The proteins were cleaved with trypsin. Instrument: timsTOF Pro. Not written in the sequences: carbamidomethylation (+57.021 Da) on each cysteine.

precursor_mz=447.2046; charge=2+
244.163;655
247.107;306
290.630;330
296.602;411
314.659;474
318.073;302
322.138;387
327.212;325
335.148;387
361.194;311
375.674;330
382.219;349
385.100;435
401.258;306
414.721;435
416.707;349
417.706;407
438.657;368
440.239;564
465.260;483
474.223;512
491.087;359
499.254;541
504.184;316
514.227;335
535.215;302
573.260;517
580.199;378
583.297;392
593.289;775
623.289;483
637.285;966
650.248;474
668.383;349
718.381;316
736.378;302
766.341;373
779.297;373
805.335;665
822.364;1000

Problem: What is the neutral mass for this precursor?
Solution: It is 892.395 Da, since (m/z − 1.00728) × 2 gives that value.

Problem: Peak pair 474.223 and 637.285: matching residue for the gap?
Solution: Gap: 163.062 | Match: tyrosine (Y) | Residue mass: 163.063

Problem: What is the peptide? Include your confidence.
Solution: {"AGQYDDPK": "very high, 99%"}

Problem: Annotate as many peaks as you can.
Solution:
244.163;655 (y2+)
247.107;306 (n/a)
290.630;330 (n/a)
296.602;411 (n/a)
314.659;474 (n/a)
318.073;302 (n/a)
322.138;387 (n/a)
327.212;325 (n/a)
335.148;387 (n/a)
361.194;311 (n/a)
375.674;330 (n/a)
382.219;349 (n/a)
385.100;435 (n/a)
401.258;306 (n/a)
414.721;435 (n/a)
416.707;349 (n/a)
417.706;407 (n/a)
438.657;368 (n/a)
440.239;564 (n/a)
465.260;483 (n/a)
474.223;512 (y4+)
491.087;359 (n/a)
499.254;541 (n/a)
504.184;316 (n/a)
514.227;335 (n/a)
535.215;302 (b5+)
573.260;517 (n/a)
580.199;378 (n/a)
583.297;392 (n/a)
593.289;775 (n/a)
623.289;483 (n/a)
637.285;966 (y5+)
650.248;474 (b6+)
668.383;349 (n/a)
718.381;316 (n/a)
736.378;302 (n/a)
766.341;373 (n/a)
779.297;373 (n/a)
805.335;665 (y7-NH3+)
822.364;1000 (y7+)

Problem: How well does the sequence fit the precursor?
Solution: The calculated m/z is 447.2036, so the error is +2.2 ppm.

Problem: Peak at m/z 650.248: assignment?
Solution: m/z: 650.248 | Ion: b6+ | Description: the first 6 residues (AGQYDD), charge 1+